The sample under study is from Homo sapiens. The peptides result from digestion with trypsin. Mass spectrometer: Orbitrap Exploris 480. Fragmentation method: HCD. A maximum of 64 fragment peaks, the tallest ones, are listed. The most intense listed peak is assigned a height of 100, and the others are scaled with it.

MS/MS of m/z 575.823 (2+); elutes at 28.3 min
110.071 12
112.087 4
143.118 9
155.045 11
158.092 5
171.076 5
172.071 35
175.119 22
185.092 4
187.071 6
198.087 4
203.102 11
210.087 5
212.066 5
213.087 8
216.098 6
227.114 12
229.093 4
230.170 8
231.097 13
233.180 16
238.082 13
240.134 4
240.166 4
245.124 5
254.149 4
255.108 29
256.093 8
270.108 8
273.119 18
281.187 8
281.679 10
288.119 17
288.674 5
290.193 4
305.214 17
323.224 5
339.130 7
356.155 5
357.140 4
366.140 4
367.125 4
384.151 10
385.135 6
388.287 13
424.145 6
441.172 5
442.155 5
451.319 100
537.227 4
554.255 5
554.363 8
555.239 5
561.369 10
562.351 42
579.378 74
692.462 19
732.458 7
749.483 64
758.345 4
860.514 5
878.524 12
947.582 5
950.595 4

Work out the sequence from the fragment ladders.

The neutral mass of the precursor (m/z 575.823, 2+) is 1149.631 Da.

y ions in order from the C-terminus, measured from water plus a proton (19.018):
y1 451.319: +432.301 = K(+304.21)
y2 579.378: +128.059 = Q
y3 692.462: +113.084 = L/I
y4 749.483: +57.021 = G
y5 878.524: +129.041 = E
Remaining mass between the last y ion and MH+: 272.11 = an unresolved gap

b fragments, read from the N-terminus, starting with one proton (1.007):
b2 172.071: +171.064 = a gap (could be G + N, in either order)
b3 273.119: +101.048 = T

What the steps support is [171.064 Da]TEGLQK(tmtpro); they leave the rest open. L = Leu or Ile.

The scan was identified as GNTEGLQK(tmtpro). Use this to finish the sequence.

171.064 Da is GN, whose residues add up to 171.064.
The peptide's calculated mass is 1149.631 Da.

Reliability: firm, 99%
Identified fragments: y1 at 451.319 | y2 at 579.378 | y3 at 692.462 | y4 at 749.483 | y5 at 878.524 | b2 at 172.071 | b3 at 273.119 | y2-H2O at 561.369 | y2-NH3 at 562.351 | y4-NH3 at 732.458 | y5-H2O at 860.514 | b2-NH3 at 155.045 | b3-H2O at 255.108 | b3-NH3 at 256.093 | b4-H2O at 384.151 | b4-NH3 at 385.135 | b5-H2O at 441.172 | b5-NH3 at 442.155 | b6-H2O at 554.255 | b6-NH3 at 555.239 | a3 at 245.124 | internal-EG at 187.071 | internal-NT-H2O at 198.087 | internal-TE-CO at 203.102 | internal-TE-H2O at 213.087 | internal-NT at 216.098 | internal-TE at 231.097 | internal-TEG-H2O at 270.108 | internal-TEG at 288.119 | tag ion at 305.214